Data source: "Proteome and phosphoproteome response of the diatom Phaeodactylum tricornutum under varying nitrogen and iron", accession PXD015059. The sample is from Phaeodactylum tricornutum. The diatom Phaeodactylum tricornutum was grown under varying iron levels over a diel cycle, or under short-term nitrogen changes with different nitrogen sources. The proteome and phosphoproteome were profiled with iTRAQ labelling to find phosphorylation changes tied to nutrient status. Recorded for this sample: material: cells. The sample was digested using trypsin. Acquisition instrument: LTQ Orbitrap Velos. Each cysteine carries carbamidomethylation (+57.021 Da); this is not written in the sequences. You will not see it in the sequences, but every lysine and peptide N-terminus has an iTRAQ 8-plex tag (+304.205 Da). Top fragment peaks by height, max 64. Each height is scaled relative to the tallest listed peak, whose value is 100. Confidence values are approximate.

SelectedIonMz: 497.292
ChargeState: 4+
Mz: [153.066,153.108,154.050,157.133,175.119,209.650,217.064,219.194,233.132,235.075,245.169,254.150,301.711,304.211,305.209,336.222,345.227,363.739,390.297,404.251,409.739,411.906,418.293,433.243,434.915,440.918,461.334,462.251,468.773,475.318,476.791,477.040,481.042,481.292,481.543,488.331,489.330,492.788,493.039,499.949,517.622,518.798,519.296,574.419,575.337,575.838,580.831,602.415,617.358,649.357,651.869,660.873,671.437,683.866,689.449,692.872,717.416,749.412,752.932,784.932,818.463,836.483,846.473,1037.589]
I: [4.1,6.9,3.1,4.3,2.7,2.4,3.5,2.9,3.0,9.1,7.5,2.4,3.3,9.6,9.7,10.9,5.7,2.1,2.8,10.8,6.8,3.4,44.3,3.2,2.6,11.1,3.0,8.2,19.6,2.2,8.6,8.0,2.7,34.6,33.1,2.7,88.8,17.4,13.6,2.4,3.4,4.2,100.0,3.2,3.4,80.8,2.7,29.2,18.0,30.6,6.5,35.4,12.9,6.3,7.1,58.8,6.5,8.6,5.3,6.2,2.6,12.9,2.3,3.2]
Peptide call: IALSM(ox)ITEAEKR, firm, 99%
Mods: oxidation on M5; Chemical formula: C72[13C]14H152N22[15N]2O26S; Intensity explained: 85%; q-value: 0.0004; From protein: Tryptophan synthase beta chain-like PALP domain-containing protein (PTTT1_LOCUS30265, A0A8J9T8I4); Location: 59-70; Protein's organism: Phaeodactylum tricornutum
Fragment annotation:
| m/z | ion |
|---|---|
| 519.296 | y_6++ |
| 489.330 | b_2 |
| 575.838 | y_7++ |
| 692.872 | y_9++ |
| 418.293 | b_1 |
| 660.873 | y_9-CH4SO++ |
| 481.292 | p-CH4SO++++ |
| 481.543 | p-CH4SO++++ iso1 |
| 649.357 | y_8++ |
| 602.415 | b_3 |
| 468.773 | y_5++ |
| 617.358 | y_8-CH4SO++ |
| 492.788 | p-H2O++++ |
| 493.039 | p-NH3++++ |
| 671.437 | b_4-H2O |
| 836.483 | b_5 |
| 404.251 | y_4++ |
| 305.209 | tag ion |
| 304.211 | y_2++ |
| 235.075 | int SM(ox) |
| 749.412 | y_10++ |
| 462.251 | y_9+++ |
| 689.449 | b_4 |
| 717.416 | y_10-CH4SO++ |
| 683.866 | y_9-H2O++ |
| 784.932 | y_11++ |
| 752.932 | y_11-CH4SO++ |
| 217.064 | int SM(ox)-H2O |
| 433.243 | y_8+++ |
| 1037.589 | y_6 |
| 574.419 | a_3 |
| 461.334 | a_2 |
| 390.297 | a_1 |
| 175.119 | y_1 |
| 818.463 | b_5-H2O |
| 499.949 | y_10+++ |